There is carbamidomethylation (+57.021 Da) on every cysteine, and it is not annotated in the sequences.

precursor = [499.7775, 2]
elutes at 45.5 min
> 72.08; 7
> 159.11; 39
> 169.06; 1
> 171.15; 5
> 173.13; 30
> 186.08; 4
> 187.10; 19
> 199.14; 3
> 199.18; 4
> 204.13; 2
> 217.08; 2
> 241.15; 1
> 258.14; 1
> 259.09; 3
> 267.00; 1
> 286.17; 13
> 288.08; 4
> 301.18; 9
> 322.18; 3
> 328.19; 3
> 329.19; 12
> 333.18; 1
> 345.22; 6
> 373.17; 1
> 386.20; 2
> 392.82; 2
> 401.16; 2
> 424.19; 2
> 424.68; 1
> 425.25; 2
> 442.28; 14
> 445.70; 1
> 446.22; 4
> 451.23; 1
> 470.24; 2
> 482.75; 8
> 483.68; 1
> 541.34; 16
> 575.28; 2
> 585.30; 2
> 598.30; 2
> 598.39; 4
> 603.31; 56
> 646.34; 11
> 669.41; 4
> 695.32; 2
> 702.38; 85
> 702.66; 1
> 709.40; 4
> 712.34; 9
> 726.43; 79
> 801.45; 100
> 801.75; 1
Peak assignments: 204.13 = y2 +GK | 301.18 = y3 +P | 598.39 = y6 +VVV | 288.08 = b3 +DGD | 401.16 = b4 +I | 187.10 = y2-17
Shortlist:
1) DGDIVVVPGK 90%
Elemental formula: C44H75N11O15 | Calculated monoisotopic mass: 997.5444 Da | Share of listed intensity explained: 7% | Cleavages seen: 4 of 9 | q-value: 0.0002 | Taxon: Cuniculiplasma divulgatum | Measured neutral mass: 997.540 Da | Stretches of unproven order: D1-D3, G9-K10

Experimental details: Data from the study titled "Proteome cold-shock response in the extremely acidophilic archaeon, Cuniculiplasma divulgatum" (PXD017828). Sample: Cuniculiplasma divulgatum. Sample conditions: strain: S5 (JCM 30642T); material: cells; medium: modified DSMZ medium 88. Cleavage enzyme: trypsin.